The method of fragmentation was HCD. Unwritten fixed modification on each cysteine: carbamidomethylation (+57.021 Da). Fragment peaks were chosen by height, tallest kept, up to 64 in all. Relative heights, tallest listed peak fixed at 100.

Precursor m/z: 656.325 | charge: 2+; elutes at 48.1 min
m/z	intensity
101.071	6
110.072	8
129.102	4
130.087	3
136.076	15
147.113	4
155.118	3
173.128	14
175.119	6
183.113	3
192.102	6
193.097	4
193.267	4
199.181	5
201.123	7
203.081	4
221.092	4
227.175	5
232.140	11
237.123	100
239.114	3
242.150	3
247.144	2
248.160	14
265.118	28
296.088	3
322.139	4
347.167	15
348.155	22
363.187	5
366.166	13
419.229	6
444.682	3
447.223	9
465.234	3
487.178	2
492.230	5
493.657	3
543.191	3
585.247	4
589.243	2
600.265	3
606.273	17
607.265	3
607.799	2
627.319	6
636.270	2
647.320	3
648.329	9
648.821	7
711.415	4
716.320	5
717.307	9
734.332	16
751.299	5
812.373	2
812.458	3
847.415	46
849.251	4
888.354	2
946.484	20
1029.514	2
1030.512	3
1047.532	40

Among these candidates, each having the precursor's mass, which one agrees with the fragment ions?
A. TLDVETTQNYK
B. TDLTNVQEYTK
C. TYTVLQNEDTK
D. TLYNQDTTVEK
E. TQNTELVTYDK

TYTVLQNEDTK, labeled C. Match counts for b and y ions: 1 for A, 2 for B, 12 for C, 1 for D and 1 for E.

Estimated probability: 0.99
Interpreted peaks: a2 237.123 | y7 847.415 | y9 1047.532 | b2 265.118 | b3-18 348.155 | y8 946.484 | y5 606.273 | y6 734.332 | imm(Y) 136.076 | y2 248.160 | int. TV-28 173.128 | b3 366.166 | b4-18 447.223 | y6-17 717.307 | int. TV 201.123 | imm(Q) 101.071 | y6-18 716.320 | y3 363.187 | y4 492.230 | y1 147.113 | y1-18 129.102 | int. TV-18 183.113 | int. LQ 242.150 | y9-17 1030.512 | precursor-18(2+) 647.320 | b4 465.234 | y1-17 130.087 | y5-17 589.243 | y9-18 1029.514 | int. QNED 487.178